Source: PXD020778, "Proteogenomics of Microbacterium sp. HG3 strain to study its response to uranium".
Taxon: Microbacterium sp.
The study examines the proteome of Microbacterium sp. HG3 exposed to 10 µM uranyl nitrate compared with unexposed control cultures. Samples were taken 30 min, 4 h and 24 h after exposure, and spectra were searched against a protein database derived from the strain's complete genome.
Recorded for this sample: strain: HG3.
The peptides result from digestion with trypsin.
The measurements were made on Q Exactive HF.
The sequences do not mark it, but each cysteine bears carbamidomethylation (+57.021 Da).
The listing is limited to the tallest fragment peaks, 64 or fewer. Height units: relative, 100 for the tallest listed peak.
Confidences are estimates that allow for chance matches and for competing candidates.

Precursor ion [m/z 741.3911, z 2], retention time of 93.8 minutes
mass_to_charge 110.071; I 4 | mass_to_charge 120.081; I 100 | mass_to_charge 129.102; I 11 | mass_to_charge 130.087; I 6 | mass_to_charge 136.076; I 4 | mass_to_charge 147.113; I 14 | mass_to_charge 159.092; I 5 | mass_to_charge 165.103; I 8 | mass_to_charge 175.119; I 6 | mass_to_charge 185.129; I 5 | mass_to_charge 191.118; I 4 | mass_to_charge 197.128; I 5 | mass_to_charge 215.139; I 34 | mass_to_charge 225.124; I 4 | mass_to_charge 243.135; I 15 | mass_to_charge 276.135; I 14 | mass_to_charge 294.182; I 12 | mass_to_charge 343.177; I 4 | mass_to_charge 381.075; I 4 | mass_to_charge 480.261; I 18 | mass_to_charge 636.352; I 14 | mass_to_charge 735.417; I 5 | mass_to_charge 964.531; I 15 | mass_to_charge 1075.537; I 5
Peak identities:
147.113: y1
294.182: y2
480.261: y3
636.352: y5
735.417: y6
964.531: y8
243.135: b2
129.102: y1-18
130.087: y1-17
225.124: b2-18
215.139: a2
276.135: FQ internal
343.177: GVW internal
120.081: immonium F
159.092: immonium W
Proposed peptides:
- ELFQTQVGVWFK 0.99
Modified residues: none | Chemical formula: C72H104N16O18 | Monoisotopic mass: 1480.7715 Da | Intensity explained: 85% | Precursor neutral mass: 1480.768 Da | Order not shown by the fragments: E1-L2, F3-Q4, T5-Q6, G8-V9